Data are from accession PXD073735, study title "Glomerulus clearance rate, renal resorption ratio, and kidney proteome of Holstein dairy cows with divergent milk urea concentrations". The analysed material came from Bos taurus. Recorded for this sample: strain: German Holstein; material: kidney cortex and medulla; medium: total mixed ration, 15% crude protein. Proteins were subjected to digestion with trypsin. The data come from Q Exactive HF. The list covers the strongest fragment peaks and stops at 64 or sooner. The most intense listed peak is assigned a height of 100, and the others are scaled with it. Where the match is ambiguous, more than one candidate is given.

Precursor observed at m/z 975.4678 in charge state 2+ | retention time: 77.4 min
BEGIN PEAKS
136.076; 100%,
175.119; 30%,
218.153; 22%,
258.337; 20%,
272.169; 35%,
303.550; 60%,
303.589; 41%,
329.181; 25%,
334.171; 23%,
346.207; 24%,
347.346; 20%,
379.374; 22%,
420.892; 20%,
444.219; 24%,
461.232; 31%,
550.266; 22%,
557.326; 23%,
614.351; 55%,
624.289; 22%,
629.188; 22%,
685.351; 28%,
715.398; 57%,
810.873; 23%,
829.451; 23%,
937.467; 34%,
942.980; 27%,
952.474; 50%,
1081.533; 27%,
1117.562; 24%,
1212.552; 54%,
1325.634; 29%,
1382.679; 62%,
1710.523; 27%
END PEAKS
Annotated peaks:
ion	m/z
y2	218.153
y3	346.207
y4	461.232
y5	624.289
y8	952.474
y9	1081.533
y10	1212.552
y11	1325.634
y12	1382.679
b3	334.171
y3-NH3	329.181
b5-H2O	550.266
imm(Y)	136.076
Candidate peptides: {"GIYSFGLMETNLYDQAK": 0.99}
Precursor mass error: -1.5 ppm | Matched intensity: 44% | Backbone bonds with an ion: 10 of 16 | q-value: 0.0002 | Precursor neutral mass: 1948.921 Da | Residues whose order the peaks leave open: G1-Y3, S4-F5, T10-L12, A16-K17